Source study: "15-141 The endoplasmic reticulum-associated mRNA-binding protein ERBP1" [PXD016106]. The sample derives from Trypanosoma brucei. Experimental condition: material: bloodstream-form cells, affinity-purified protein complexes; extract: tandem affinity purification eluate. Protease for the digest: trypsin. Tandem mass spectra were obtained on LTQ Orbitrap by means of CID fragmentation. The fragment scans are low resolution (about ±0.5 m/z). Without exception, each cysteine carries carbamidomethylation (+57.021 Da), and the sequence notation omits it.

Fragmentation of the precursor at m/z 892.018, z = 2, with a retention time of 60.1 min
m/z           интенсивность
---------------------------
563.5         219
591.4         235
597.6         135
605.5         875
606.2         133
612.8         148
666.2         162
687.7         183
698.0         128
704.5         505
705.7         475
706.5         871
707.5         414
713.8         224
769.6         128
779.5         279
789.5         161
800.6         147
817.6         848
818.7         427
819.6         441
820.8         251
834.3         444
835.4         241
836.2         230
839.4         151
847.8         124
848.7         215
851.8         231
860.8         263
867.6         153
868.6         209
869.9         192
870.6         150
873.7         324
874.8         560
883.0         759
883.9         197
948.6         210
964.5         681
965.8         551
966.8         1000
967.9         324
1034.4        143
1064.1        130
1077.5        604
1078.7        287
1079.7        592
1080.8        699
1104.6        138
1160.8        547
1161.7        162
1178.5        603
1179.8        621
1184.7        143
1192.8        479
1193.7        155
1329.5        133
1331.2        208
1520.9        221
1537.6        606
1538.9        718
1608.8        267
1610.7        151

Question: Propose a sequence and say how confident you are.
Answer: LLLNHLLFLTPFDAR 0.99

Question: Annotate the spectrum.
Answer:
563.5 → a5
591.4 → b5
605.5 → y5
687.7 → b6-NH3
704.5 → b6
706.5 → y6
707.5 → y6 isotope
769.6 → b13++
800.6 → b7-NH3
817.6 → b7
818.7 → b7 isotope
819.6 → y7
820.8 → y7 isotope
883.0 → precursor-H2O++
948.6 → y8-H2O
964.5 → b8
966.8 → y8
967.9 → y8 isotope
1079.7 → y9
1160.8 → b10-H2O
1161.7 → b10-H2O isotope
1192.8 → y10
1193.7 → y10 isotope
1520.9 → b13-NH3

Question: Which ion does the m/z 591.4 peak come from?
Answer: You are looking at b5 at m/z 591.4, which corresponds to the first 5 residues (LLLNH), charge 1+.

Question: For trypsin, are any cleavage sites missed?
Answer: None were missed.

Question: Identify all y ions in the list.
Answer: y5, y6, y7, y8, y9 and y10.

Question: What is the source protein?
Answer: Cytoplasmic dynein 2 light intermediate chain 1 (Tb11.01.8570, Q381A5), residues 290 to 304.